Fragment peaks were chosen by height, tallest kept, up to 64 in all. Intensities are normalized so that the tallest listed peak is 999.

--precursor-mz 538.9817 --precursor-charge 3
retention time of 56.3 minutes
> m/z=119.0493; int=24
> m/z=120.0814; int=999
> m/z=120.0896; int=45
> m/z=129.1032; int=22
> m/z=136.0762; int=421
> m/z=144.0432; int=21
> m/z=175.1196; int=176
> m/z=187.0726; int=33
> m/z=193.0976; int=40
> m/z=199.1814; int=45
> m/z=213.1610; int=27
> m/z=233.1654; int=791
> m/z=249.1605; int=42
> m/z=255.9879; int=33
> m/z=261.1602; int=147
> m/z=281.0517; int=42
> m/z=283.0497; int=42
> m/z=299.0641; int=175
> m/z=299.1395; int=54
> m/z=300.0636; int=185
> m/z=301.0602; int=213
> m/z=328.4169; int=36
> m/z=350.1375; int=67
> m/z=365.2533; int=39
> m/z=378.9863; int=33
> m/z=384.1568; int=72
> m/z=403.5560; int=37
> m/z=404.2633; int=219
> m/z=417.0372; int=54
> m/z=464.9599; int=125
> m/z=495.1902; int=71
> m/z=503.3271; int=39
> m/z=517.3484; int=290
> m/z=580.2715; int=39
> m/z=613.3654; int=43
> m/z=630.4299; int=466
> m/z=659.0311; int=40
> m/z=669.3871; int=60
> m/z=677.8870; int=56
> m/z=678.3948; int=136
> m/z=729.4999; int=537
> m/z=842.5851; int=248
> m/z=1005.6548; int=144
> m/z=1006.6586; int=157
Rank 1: FLEGYYIVLITKR
Match probability: 99%
Intensity explained: 75%; Cleavages seen: 9 of 12; From protein: Polyphosphoinositide phosphatase (FIG4, Q92562); Protein positions: 101-113
Peak annotations: 175.1196 -> y1; 404.2633 -> y3; 517.3484 -> y4; 630.4299 -> y5; 729.4999 -> y6; 365.2533 -> y6 2+; 842.5851 -> y7; 1005.6548 -> y8; 503.3271 -> y8 2+; 613.3654 -> y10 2+; 677.8870 -> y11 2+; 261.1602 -> b2; 233.1654 -> a2; 187.0726 -> internal EG; 213.1610 -> internal IV; 350.1375 -> internal EGY; 384.1568 -> internal GYY; 120.0814 -> imm F; 136.0762 -> imm Y; 1006.6586 -> y8 isotope

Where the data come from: Source species: Homo sapiens. Digestion was done with trypsin. Peptide fragmentation: HCD.